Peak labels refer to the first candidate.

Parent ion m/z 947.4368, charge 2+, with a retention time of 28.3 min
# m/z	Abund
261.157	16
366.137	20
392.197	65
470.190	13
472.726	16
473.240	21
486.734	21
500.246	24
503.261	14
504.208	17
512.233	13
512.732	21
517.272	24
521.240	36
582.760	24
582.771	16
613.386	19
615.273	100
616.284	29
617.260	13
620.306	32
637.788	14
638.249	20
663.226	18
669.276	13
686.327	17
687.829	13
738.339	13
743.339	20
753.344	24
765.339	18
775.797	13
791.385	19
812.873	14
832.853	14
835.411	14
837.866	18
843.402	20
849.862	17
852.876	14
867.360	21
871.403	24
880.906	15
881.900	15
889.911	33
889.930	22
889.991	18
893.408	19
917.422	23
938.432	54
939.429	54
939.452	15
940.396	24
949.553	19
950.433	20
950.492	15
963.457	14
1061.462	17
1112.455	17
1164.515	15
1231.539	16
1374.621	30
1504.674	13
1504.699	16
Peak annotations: y2 at 261.157, y3 at 392.197, y4 at 521.240, y5 at 620.306, y7 at 835.411, y9^2 at 512.233, y17^2 at 889.930, b4 at 500.246, b5 at 615.273, b7 at 743.339, b9 at 871.403, b13^2 at 637.788, y4-17 at 504.208, y17-18^2 at 880.906, b6-17 at 669.276, a9 at 843.402, precursor-18^2 at 938.432
Best match: DRLDDAGGATSSQVEMNK (99%)
Elemental formula: C74H124N24O32S | Calculated mass: 1892.8534 Da | Precursor error: +3.0 ppm | Cleavages seen: 10 of 17 | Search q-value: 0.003 | Precursor neutral mass: 1892.859 Da | Order not shown by the fragments: R2-D4, A6-G7, G8-A9, T10-S11, S12-Q13, N17-K18

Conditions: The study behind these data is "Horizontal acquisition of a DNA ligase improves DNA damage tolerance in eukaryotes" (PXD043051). The biological material was derived from Adineta vaga. Recorded for this sample: material: whole animal soluble protein extract. Protease: trypsin. What were the spectra measured on? timsTOF Pro.